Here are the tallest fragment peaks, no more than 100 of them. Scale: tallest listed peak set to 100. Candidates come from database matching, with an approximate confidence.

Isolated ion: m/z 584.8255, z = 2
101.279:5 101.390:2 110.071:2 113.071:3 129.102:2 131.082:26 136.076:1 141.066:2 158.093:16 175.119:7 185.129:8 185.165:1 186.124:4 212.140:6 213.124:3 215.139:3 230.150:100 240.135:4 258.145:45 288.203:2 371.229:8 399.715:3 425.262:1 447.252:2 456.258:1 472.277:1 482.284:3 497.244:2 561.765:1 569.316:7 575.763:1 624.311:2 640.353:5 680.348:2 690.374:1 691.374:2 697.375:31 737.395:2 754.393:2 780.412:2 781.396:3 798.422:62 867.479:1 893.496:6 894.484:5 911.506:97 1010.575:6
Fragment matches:
110.071,Imm-H
131.082,a1
158.093,y1-NH3
175.119,y1
215.139,int LT
230.150,a2
240.135,b2-H2O
258.145,b2
288.203,y2
371.229,b3
399.715,y8++
425.262,y3
447.252,y9-H2O++
456.258,y9++
472.277,b4
482.284,y4
569.316,y5
640.353,y6
680.348,y7-NH3
697.375,y7
780.412,y8-H2O
781.396,y8-NH3
798.422,y8
893.496,y9-H2O
894.484,y9-NH3
911.506,y9
1010.575,y10
Peptide call: (cam)-TVLTGASGHLR (fair)

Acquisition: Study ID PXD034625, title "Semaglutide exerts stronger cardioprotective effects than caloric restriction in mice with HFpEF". Organism(s): Mus musculus. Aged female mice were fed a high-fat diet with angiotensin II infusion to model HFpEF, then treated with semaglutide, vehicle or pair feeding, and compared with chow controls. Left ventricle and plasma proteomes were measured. Conditions of this sample: material: blood plasma. Digested with trypsin. Fragmentation: HCD.